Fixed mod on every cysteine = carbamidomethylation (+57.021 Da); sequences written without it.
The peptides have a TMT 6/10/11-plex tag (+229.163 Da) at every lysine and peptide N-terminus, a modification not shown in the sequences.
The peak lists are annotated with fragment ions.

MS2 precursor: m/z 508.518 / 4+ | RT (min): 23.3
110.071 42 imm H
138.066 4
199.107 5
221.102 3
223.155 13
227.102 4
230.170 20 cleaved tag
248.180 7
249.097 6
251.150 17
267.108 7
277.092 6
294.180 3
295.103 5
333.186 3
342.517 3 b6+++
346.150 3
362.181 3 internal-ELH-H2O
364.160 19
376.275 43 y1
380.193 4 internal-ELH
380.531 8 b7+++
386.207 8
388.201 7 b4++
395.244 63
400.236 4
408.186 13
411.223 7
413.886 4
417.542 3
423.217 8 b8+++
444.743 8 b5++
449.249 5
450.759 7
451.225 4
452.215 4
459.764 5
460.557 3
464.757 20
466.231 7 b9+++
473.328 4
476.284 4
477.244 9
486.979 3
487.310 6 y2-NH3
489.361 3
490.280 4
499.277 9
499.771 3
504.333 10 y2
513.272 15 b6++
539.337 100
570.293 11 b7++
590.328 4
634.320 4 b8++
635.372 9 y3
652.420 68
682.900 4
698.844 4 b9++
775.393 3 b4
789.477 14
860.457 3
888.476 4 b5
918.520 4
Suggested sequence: RMEELHNQEMQK
Certainty: 99%
Mods: only the fixed ones | Theoretical neutral mass: 2030.0443 Da | Explained intensity: 31% | Bond coverage: 8 of 11 | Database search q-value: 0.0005 | Neutral mass: 2030.043 Da

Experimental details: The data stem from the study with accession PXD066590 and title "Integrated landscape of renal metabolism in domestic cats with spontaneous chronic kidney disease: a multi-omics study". The material is from Felis catus. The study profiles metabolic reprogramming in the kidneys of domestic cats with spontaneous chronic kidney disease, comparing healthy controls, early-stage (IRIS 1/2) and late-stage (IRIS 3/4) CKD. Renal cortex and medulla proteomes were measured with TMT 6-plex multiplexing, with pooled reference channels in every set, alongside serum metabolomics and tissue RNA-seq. Recorded for this sample: material: kidney medulla. Proteins were proteolysed with trypsin. Tandem mass spectra were obtained on Orbitrap Fusion Lumos.